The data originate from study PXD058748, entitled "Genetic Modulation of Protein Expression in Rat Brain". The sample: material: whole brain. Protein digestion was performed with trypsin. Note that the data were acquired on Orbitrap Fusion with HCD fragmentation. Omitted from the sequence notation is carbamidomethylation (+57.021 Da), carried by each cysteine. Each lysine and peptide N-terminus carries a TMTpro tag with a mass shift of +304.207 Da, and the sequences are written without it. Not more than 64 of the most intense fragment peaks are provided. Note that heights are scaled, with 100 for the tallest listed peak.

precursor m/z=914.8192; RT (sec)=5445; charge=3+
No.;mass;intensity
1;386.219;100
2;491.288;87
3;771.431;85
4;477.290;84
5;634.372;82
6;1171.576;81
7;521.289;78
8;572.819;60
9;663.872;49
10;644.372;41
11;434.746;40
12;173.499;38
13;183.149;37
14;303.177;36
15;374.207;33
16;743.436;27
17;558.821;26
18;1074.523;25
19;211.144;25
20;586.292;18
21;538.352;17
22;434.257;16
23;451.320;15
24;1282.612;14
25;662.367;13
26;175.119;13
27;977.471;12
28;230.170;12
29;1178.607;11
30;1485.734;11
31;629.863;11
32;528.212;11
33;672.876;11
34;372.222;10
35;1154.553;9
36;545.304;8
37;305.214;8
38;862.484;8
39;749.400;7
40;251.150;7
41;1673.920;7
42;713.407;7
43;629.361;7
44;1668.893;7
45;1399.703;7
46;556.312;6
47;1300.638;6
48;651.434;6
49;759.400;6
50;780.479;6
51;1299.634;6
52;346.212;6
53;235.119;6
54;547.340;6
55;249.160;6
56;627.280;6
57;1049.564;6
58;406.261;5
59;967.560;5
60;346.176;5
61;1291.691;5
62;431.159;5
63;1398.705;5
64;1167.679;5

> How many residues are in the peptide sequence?
Number of residues: 21.

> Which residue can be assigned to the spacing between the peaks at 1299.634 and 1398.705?
The spacing comes out at 99.071. That corresponds to valine (V), residue mass 99.068.

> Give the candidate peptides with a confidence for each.
1. TDLHPIYISVQPPSMDVLEQR (0.99)

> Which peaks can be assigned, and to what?
y1 = 175.119; int(PI-CO) = 183.149; int(PI) = 211.144; int(HP) = 235.119; int(LH) = 251.150; y2 = 303.177; cleaved tag = 305.214; int(PIY) = 374.207; b4++ = 386.219; b1 = 406.261; int(PSMD) = 431.159; b5++ = 434.746; b6++ = 491.288; b2 = 521.289; int(PPSMD) = 528.212; y4 = 545.304; b7++ = 572.819; y10++ = 586.292; int(PPSMDV) = 627.280; b8++ = 629.361; b3 = 634.372; y5 = 644.372; b9-H2O++ = 663.872; b9++ = 672.876; b10-H2O++ = 713.407; a4 = 743.436; y6 = 759.400; b4 = 771.431; y8 = 977.471; y9 = 1074.523; y10-NH3 = 1154.553; y10 = 1171.576; y11-NH3 = 1282.612; y11 = 1299.634; y11 13C = 1300.638; y12 = 1398.705; y12 13C = 1399.703; y13 = 1485.734